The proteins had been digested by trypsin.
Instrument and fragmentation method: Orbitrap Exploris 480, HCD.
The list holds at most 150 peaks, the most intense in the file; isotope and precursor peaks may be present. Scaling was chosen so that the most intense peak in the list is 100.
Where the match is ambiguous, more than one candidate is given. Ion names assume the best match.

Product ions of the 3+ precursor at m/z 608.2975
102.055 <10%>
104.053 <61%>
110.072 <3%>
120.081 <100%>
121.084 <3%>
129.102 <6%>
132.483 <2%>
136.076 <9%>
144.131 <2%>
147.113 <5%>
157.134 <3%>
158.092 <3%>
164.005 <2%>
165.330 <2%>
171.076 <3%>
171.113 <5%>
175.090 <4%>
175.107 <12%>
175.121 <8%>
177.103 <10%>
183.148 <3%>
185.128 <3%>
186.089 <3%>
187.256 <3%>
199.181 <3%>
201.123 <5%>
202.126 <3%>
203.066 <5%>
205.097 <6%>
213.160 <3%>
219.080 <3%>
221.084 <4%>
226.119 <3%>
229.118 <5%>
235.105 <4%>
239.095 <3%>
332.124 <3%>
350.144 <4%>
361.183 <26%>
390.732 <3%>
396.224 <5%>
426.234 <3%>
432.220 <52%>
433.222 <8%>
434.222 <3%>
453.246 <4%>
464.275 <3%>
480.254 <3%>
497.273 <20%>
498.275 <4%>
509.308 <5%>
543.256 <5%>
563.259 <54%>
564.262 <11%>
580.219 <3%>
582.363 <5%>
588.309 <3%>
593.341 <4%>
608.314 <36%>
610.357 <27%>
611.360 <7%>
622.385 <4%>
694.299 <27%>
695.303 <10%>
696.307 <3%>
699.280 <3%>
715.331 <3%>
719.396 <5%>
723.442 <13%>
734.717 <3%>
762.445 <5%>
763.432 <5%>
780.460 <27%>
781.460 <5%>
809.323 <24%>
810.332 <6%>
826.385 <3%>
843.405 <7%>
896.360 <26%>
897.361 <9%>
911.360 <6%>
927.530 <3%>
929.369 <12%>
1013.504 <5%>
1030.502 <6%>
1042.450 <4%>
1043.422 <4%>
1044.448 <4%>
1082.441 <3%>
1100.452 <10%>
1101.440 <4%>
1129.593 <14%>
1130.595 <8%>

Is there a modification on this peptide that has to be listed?
No, none.

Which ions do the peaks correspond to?
y1: 175.121
y3: 361.183
y4: 432.220
y5: 563.259
y6: 694.299
y7: 809.323
y8: 896.360
y9: 1043.422
y10: 1100.452
b4: 426.234
b5: 497.273
b6: 610.357
b7: 723.442
b8: 780.460
b9: 927.530
b11: 1129.593
y1-17: 158.092
y10-18: 1082.441
b8-18: 762.445
b8-17: 763.432
a2: 171.113
a6: 582.363
internal AI-28: 157.134
internal GF-28: 177.103
internal AI: 185.128
internal NA: 186.089
internal SD: 203.066
internal GF: 205.097
internal PLNA: 396.224
internal PLNAI: 509.308
imm(E): 102.055
imm(M): 104.053
imm(F): 120.081
imm(F) isotope: 121.084
y4 isotope: 433.222
y4 2nd isotope: 434.222
b5 isotope: 498.275
y5 isotope: 564.262
b6 isotope: 611.360
y6 isotope: 695.303
y6 2nd isotope: 696.307
b8 isotope: 781.460
y7 isotope: 810.332
y8 isotope: 897.361
b11 isotope: 1130.595

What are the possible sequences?
TPLNAIIGFSDMMAGER
Certainty: confident, 99%

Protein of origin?
histidine kinase (RL0769, Q1ML90, Rhizobium johnstonii), residues 1091 to 1107; it is shared, with other genes numbering 18.

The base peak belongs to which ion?
Assignment for m/z 120.081: imm(F), i.e. the immonium ion of phenylalanine.